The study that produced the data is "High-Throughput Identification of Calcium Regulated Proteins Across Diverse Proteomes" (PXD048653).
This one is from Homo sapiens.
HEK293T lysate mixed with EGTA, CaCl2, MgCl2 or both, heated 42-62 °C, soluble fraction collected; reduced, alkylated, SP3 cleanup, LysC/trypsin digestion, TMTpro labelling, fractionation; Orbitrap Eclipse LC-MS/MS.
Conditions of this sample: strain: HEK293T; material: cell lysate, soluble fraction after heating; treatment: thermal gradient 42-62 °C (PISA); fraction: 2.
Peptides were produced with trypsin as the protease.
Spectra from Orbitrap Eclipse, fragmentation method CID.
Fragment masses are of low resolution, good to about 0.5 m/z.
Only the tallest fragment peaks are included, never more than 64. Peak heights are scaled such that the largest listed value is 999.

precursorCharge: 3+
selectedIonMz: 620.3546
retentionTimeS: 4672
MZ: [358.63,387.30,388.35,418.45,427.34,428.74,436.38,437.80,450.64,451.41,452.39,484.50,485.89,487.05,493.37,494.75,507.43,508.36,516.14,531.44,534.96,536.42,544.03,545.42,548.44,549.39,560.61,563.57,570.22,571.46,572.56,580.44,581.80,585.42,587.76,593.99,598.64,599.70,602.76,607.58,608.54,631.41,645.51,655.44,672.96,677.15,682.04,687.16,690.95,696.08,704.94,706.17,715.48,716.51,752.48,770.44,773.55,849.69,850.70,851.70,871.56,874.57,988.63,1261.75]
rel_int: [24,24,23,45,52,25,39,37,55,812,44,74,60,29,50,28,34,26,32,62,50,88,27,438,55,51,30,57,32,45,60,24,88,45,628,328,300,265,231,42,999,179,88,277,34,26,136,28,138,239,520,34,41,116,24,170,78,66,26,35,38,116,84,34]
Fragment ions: {"451.41": "y1 +K(+304.21)", "598.64": "y2 +F", "655.44": "y3 +G", "770.44": "y4 +D", "871.56": "y5 +T", "436.38": "y5^2+", "493.37": "y6^2+ +N", "544.03": "y7^2+ +T", "572.56": "y8^2+ +G", "418.45": "b1 +(+304.21)-I", "531.44": "b2 +L", "645.51": "b3 +N", "716.51": "b4 +A", "773.55": "b5 +G", "874.57": "b6 +T", "437.80": "b6^2+", "988.63": "b7 +N", "545.42": "b8^2+ +T", "602.76": "b9^2+ +D", "1261.75": "b10 +G", "631.41": "b10^2+", "704.94": "b11^2+ +F", "580.44": "y2-H2O", "752.48": "y4-H2O", "536.42": "b8-H2O^2+", "593.99": "b9-H2O^2+", "696.08": "b11-H2O^2+", "452.39": "y1 isotope"}
Ranking:
1. (+304.21)-ILNAGTNTDGFK(+304.21), 99%
Elemental formula: C70[13C]14H137N17[15N]4O25
Precursor error: -1.4 ppm
Protein match: Fatty acid synthase (FASN, P49327)
Protein's organism: Homo sapiens
Observed mass: 1858.042 Da